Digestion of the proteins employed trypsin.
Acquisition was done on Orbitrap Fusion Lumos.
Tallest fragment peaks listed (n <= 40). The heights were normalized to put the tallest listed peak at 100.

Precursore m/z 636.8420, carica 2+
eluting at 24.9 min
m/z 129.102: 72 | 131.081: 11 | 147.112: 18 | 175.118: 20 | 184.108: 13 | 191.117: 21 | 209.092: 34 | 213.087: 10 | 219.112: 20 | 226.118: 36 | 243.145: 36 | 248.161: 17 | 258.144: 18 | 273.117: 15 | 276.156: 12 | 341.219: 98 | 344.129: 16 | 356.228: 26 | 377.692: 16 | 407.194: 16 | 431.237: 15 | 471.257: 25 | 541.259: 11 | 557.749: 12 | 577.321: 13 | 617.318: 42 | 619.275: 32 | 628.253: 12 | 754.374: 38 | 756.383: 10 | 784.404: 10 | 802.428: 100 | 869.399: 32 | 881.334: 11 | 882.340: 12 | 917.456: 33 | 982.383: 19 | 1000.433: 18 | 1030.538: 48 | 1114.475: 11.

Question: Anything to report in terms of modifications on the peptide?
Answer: No, none.

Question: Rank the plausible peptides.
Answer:
#1 NKLDPQTVETK | 99%

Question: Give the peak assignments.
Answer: 802.428 [y7+]; 129.102 [y1-H2O+]; 1030.538 [y9+]; 226.118 [b2-NH3+]; 243.145 [b2+]; 917.456 [y8+]; 356.228 [b3+]; 471.257 [b4+]; 147.112 [y1+]; 248.161 [y2+]; 577.321 [y5+]

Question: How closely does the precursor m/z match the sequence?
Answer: From the calculated m/z, 636.8433, an error of -2.1 ppm follows.

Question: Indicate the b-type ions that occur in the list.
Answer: b2, b3 and b4.

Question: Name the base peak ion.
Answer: m/z 802.428 represents y7+, namely the last 7 residues (PQTVETK), charge 1+.

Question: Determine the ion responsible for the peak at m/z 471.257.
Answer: The peak at m/z 471.257 is assigned to b4+, which represents the first 4 residues (NKLD), charge 1+.